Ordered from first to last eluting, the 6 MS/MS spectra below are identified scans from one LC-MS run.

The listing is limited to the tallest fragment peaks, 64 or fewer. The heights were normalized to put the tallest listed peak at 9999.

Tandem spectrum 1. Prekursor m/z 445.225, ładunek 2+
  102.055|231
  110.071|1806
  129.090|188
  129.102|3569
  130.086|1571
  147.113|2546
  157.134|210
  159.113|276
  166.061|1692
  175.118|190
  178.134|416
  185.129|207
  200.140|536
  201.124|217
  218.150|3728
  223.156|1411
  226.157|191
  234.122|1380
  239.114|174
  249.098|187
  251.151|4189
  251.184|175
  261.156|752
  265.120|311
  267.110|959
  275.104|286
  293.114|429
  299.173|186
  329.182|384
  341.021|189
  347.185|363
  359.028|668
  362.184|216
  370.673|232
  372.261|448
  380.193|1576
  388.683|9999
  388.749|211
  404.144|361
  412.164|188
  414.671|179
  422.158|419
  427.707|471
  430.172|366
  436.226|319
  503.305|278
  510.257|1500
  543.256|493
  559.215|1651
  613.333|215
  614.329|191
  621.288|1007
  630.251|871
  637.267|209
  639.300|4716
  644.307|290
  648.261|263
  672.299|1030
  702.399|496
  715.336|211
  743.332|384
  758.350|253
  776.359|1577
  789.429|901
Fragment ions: imm. E = 102.055, imm. H = 110.071, y1-H2O = 129.102, y1-NH3 = 130.086, y1 = 147.113, y2-H2O = 200.140, y2-NH3 = 201.124, y2 = 218.150, a2 = 223.156, internal-HE-CO = 239.114, internal-HE-H2O = 249.098, b2 = 251.151, internal-EY-CO = 265.120, internal-HE = 267.110, internal-EY-H2O = 275.104, internal-EY = 293.114, y3-H2O = 329.182, b3-H2O = 362.184, b3 = 380.193, y6^2 = 388.683, internal-EYE-H2O = 404.144, internal-HEY-H2O = 412.164, internal-EYE = 422.158, internal-HEY = 430.172, y4 = 510.257, b4 = 543.256, internal-HEYE = 559.215, y5-H2O = 621.288, y5 = 639.300, a5 = 644.307, b5 = 672.299, b6 = 743.332, y6-H2O = 758.350, y6 = 776.359
Best match: LHEYEAK
ID confidence: 99%
PTMs: none | Molecular formula: C40H60N10O13 | Protein: Succinate-CoA ligase (ADP-forming), beta chain (sucC, Q6LY86) | Precursor neutral mass: 888.435 Da

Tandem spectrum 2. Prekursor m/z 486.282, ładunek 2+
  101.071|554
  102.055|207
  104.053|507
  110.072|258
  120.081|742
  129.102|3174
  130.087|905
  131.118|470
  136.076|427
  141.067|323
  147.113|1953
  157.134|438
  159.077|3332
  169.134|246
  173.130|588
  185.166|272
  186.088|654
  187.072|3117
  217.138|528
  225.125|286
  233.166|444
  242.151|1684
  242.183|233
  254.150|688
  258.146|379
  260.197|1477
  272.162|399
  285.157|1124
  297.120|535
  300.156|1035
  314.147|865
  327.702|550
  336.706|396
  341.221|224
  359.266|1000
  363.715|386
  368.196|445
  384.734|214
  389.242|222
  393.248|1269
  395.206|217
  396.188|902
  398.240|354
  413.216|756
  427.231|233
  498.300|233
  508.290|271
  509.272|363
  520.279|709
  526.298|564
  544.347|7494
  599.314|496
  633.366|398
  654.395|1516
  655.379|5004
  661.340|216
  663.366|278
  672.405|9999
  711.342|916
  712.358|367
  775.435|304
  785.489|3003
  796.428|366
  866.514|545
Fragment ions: imm. Q = 101.071, y1-H2O = 129.102, y1-NH3 = 130.087, y1 = 147.113, a2 = 159.077, internal-QG = 186.088, b2 = 187.072, internal-IQ = 242.151, y2 = 260.197, a3 = 272.162, internal-GQV = 285.157, b3 = 300.156, internal-QGQ = 314.147, y6^2 = 336.706, internal-QVL = 341.221, y3 = 359.266, y7-NH3^2 = 384.734, y7^2 = 393.248, internal-GQVL = 398.240, internal-QGQV = 413.216, internal-IQGQ = 427.231, y5 = 544.347, y6-NH3 = 655.379, y6 = 672.405, b7 = 712.358, y7 = 785.489
Best match: DAIQGQVLK
ID confidence: 99%
PTMs: none | Molecular formula: C42H74N12O14 | Protein: Energy-converting hydrogenase A subunit F (ehaF, Q6LX99) | Precursor neutral mass: 970.549 Da

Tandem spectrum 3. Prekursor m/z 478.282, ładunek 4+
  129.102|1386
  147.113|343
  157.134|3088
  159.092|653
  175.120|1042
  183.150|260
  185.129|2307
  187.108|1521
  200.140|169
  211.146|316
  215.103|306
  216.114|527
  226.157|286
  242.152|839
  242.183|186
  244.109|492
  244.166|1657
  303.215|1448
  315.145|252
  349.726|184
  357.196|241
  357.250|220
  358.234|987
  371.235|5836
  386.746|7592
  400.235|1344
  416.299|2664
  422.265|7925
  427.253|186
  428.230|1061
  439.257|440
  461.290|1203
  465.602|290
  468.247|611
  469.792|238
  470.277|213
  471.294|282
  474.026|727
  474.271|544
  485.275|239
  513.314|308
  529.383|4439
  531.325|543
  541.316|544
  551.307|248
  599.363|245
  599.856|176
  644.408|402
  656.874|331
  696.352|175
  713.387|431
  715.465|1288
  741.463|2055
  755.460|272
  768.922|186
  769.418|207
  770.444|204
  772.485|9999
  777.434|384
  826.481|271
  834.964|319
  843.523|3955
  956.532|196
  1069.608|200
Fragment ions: y1-H2O = 129.102, y1 = 147.113, y2-H2O = 226.157, b2 = 242.183, y2 = 244.166, b6^2 = 357.196, y3 = 357.250, b3 = 371.235, b4-NH3 = 468.247, y4 = 471.294, precursor-NH3^4 = 474.026, b4 = 485.275, y10^2 = 599.363, y11^2 = 656.874, b6-NH3 = 696.352, b6 = 713.387, b13-NH3^2 = 768.922, b13-NH3^2 iso1 = 769.418, y13^2 = 770.444, b13^2 = 777.434, y14^2 = 834.964, y8 = 956.532
Best match: KIENIDKIKEDLNIPK
ID confidence: 99%
PTMs: none | Molecular formula: C85H148N22O27 | Protein: Glycosyl transferase, group 1 (MMP0356, Q6M0B5) | Precursor neutral mass: 1909.099 Da
Further peaks fit a co-eluting peptide: LAGWILKR [z=2] - y1 = 175.120, b2 = 185.129, b3 = 242.152, y2 = 303.215, y3 = 416.299, b4 = 428.230, y4 = 529.383, b5 = 541.316, y5 = 715.465, y6 = 772.485, y7 = 843.523

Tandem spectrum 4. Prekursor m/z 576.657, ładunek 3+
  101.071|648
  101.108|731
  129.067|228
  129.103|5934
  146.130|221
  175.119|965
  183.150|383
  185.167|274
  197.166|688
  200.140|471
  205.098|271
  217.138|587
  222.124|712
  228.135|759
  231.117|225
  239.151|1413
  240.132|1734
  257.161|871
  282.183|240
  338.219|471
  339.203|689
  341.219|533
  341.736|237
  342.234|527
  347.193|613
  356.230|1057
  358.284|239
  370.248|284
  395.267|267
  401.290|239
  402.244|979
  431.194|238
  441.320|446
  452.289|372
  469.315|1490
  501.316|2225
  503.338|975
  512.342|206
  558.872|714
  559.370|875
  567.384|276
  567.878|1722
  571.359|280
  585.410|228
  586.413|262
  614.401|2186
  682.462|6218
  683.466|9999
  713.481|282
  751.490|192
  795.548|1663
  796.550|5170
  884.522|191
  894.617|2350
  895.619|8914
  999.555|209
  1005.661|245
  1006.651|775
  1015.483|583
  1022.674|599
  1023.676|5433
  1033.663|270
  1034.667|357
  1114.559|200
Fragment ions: imm. K = 101.108, y1 = 175.119, a2 = 217.138, y3 = 402.244, y4 = 501.316, y5 = 614.401, y8 = 884.522, y9 = 999.555, b9 = 1015.483, b10 = 1114.559
Best match: MIKENIDGNVLVLNR
ID confidence: 90%
PTMs: none | Molecular formula: C74H130N22O23S | Protein: UPF0285 protein MMP0642 (MMP0642, Q6LZI6) | Precursor neutral mass: 1726.949 Da
Further peaks fit a co-eluting peptide: KQVLPAIIIR [z=2] - b2 = 257.161, b3 = 356.230, y3 = 401.290, b4 = 469.315, y5 = 585.410, y6 = 682.462, y7 = 795.548, y8 = 894.617, y9 = 1022.674

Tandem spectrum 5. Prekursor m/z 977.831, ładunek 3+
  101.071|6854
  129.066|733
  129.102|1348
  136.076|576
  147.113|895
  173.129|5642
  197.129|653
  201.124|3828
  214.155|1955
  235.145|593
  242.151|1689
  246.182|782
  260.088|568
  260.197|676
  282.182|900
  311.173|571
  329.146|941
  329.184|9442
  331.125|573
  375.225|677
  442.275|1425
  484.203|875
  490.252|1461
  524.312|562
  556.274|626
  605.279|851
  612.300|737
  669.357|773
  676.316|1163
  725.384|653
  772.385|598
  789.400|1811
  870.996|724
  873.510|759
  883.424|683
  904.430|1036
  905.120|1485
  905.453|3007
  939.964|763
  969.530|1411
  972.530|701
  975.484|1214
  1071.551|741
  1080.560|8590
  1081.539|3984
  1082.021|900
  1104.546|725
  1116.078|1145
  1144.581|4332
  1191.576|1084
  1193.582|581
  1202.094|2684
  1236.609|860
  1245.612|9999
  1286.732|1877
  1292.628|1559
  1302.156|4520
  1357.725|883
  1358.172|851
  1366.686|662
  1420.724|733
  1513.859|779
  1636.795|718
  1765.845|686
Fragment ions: imm. Q = 101.071, internal-GA = 129.066, y1-H2O = 129.102, y1 = 147.113, a2 = 173.129, b2 = 201.124, internal-LQ-CO = 214.155, internal-LQ = 242.151, y2 = 246.182, internal-SDG = 260.088, internal-APL = 282.182, b3-H2O = 311.173, b3 = 329.184, internal-SDGA = 331.125, y3 = 375.225, y4 = 490.252, internal-PLAIE = 524.312, y5 = 605.279, y6 = 676.316, b8 = 772.385, y7 = 789.400, y16^2 = 883.424, y8 = 904.430, y17^2 = 939.964, y18^2 = 975.484, y20-H2O^2 = 1071.551, y20^2 = 1080.560, y10 = 1104.546, y21^2 = 1116.078, y22^2 = 1144.581, y11 = 1191.576, y23-NH3^2 = 1193.582, y23^2 = 1202.094, y24-H2O^2 = 1236.609, y24^2 = 1245.612, y12 = 1292.628, y25^2 = 1302.156, y13 = 1420.724, y15 = 1636.795, y16 = 1765.845
Best match: SLQISDGAPLAIESEKTSSLDLADDEVK
ID confidence: 99%
PTMs: none | Molecular formula: C124H207N31O50 | Protein: DNA-directed RNA polymerase, subunit K (rpoK, Q6LXM3) | Precursor neutral mass: 2930.471 Da
Further peaks fit a co-eluting peptide: DVNINIGEKVSVLNAEIK [z=2] - y2 = 260.197, b3 = 329.146, b5 = 556.274, b6 = 669.357, y8 = 873.510, y12 = 1286.732, y14 = 1513.859

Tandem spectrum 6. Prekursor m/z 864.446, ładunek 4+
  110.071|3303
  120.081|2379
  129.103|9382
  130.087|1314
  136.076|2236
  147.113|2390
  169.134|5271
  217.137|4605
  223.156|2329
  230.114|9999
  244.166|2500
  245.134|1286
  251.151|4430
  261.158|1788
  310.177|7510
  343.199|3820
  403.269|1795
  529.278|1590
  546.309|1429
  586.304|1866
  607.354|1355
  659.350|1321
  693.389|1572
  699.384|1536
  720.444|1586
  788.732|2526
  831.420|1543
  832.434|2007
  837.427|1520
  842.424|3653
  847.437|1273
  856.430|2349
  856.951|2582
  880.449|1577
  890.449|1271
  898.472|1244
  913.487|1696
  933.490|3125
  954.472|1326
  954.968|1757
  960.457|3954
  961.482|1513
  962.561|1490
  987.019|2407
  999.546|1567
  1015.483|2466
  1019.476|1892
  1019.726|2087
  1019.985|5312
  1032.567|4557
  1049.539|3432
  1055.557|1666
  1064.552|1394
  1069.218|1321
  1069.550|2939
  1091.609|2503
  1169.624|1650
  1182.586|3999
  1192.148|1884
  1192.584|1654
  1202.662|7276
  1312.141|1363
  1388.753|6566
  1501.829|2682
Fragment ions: imm. H = 110.071, imm. F = 120.081, y1-H2O = 129.103, y1-NH3 = 130.087, imm. Y = 136.076, y1 = 147.113, a2 = 223.156, b2 = 251.151, y2 = 310.177, b9^2 = 546.309, b5 = 607.354, b11^2 = 659.350, b6 = 720.444, y19^3 = 788.732, y6 = 831.420, b21^3 = 832.434, y15^2 = 954.472, y15^2 iso1 = 954.968, y7 = 960.457, b8 = 962.561, y16^2 = 1019.985, y17^2 = 1069.550, b9 = 1091.609, y19^2 = 1182.586
Best match: HLKEVLLEEPEVMKYVSLDEIEKMFDYK
ID confidence: 90%
PTMs: none | Molecular formula: C158H248N34O48S2 | Protein: Adenylosuccinate lyase (purB, Q6LYM0) | Precursor neutral mass: 3453.755 Da

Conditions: The study's record names Nitratidesulfovibrio vulgaris str. Hildenborough and Methanococcus maripaludis S2. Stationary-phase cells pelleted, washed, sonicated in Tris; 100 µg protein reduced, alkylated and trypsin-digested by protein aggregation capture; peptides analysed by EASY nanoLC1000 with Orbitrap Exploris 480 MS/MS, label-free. Recorded for this sample: treatment: monoculture; material: whole cells; medium: CCMA medium, anaerobic, 37 °C; time: stationary phase. Protease used: trypsin. The peptide ions were fragmented by HCD; the mass spectrometer was Orbitrap Exploris 480.